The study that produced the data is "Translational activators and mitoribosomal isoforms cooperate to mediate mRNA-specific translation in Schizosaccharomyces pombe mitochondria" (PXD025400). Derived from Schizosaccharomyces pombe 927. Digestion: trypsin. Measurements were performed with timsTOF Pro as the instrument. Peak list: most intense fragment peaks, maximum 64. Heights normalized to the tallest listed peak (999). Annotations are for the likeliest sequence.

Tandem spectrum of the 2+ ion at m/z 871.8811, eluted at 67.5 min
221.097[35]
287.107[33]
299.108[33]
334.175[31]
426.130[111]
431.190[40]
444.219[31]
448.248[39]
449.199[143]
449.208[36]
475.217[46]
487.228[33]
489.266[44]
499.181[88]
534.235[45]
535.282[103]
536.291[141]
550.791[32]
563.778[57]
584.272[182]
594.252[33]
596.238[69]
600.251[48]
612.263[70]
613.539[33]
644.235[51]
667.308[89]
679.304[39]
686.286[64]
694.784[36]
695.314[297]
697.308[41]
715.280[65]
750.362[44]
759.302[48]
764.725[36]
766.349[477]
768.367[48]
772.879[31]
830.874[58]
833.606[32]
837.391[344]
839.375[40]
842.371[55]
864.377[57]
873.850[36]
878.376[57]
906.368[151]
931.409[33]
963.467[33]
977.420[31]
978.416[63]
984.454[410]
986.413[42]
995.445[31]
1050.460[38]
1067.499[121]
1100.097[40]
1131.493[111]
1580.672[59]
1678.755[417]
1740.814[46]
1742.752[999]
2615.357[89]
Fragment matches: 334.175 (b3), 426.130 (internal DYM(ox)), 431.190 (b4-H2O), 448.248 (y4), 449.199 (b4), 535.282 (y5), 584.272 (a5), 594.252 (b5-H2O), 612.263 (b5), 695.314 (y6), 759.302 (b6), 766.349 (y7), 837.391 (y8), 842.371 (b7-CH4SO), 878.376 (a7), 906.368 (b7), 977.420 (b8), 984.454 (y9), 1131.493 (y10), 1742.752 (precursor)
ID: YGLDYM(ox)FAAC(cam)STTAR
Confidence: 99%
Mods: oxidation on M6 and carbamidomethylation on C10
Chemical formula: C75H111N19O25S2
Calculated monoisotopic mass: 1741.7440 Da
Precursor error: +2.1 ppm
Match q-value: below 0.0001
Protein match: Probable ketol-acid reductoisomerase, mitochondrial (ilv5, P78827)
Position in protein: 314-328
Neutral mass: 1741.748 Da